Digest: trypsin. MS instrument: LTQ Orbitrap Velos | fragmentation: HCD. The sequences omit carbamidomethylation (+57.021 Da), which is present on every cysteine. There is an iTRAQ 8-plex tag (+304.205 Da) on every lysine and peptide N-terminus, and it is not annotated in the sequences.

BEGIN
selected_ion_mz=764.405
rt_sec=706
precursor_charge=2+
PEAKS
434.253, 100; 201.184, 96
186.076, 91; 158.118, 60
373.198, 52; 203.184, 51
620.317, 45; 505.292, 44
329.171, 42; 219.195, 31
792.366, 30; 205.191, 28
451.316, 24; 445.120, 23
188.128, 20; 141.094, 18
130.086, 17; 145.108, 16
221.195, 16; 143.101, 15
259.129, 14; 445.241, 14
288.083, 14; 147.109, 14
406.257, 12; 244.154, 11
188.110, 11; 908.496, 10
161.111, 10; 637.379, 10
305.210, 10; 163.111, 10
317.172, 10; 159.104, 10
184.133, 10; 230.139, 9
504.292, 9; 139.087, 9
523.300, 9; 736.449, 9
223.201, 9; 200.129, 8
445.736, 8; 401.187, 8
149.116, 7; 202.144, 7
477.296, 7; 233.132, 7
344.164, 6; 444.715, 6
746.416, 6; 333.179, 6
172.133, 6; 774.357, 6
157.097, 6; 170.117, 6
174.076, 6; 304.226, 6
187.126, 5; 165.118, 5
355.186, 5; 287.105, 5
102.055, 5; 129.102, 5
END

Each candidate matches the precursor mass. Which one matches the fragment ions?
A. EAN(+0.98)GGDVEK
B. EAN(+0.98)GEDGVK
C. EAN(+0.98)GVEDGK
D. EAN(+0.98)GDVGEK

Option: D; peptide: EAN(+0.98)GDVGEK. How many b and y ions does each candidate match? 5 for A, 5 for B, 5 for C and 8 for D.

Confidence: high, 99%
Fragment annotation: 451.316 y1 | 637.379 y3 | 736.449 y4 | 908.496 y6 | 434.253 b1 | 505.292 b2 | 620.317 b3 | 792.366 b5 | 774.357 b5-H2O | 406.257 a1 | 477.296 a2 | 288.083 int N(+0.98)GD | 102.055 imm E | 305.210 tag ion